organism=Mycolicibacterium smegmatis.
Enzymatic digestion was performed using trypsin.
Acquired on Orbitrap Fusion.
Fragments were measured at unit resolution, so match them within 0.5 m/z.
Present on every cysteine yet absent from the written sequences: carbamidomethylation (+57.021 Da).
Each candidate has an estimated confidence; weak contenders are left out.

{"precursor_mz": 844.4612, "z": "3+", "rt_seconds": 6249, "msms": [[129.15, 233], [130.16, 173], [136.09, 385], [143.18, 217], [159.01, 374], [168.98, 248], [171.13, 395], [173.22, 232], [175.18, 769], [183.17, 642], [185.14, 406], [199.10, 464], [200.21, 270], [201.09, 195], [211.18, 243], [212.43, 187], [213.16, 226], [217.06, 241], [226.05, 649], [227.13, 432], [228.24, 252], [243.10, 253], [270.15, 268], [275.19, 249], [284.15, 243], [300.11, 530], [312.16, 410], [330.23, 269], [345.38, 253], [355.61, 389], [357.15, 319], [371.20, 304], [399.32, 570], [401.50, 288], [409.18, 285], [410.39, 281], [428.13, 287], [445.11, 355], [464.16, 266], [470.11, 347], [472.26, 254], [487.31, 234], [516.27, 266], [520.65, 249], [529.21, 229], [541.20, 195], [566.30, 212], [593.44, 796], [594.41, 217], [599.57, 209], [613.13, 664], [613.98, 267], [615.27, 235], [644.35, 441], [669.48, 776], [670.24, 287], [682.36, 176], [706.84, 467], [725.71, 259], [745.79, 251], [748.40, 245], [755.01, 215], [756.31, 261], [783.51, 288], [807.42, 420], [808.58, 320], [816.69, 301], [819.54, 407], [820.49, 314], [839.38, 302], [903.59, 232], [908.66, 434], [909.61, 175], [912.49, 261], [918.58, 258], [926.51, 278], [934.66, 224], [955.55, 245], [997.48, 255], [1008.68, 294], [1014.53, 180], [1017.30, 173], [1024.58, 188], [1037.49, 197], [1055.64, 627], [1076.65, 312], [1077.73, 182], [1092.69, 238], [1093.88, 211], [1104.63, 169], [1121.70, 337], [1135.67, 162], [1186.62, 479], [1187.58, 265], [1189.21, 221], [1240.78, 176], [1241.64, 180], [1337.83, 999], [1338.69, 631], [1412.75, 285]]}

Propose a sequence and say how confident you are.
LRLPIPEVTTPQMFTYQLLDR
Match confidence: 99%

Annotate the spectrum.
175.18 [y1], 516.27 [y4], 644.35 [y5], 807.42 [y6], 908.66 [y7], 1055.64 [y8], 1186.62 [y9], 706.84 [y11++], 270.15 [b2], 593.44 [b5], 819.54 [b7], 918.58 [b8], 1008.68 [b17++], 1121.70 [b19++], 136.09 [imm. Y], 594.41 [b5 isotope], 909.61 [y7 isotope], 1187.58 [y9 isotope]

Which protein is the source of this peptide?
Phosphate acetyltransferase (pta, I7FWZ7), residues 356 to 376.

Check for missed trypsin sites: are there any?
n = 1; after R2.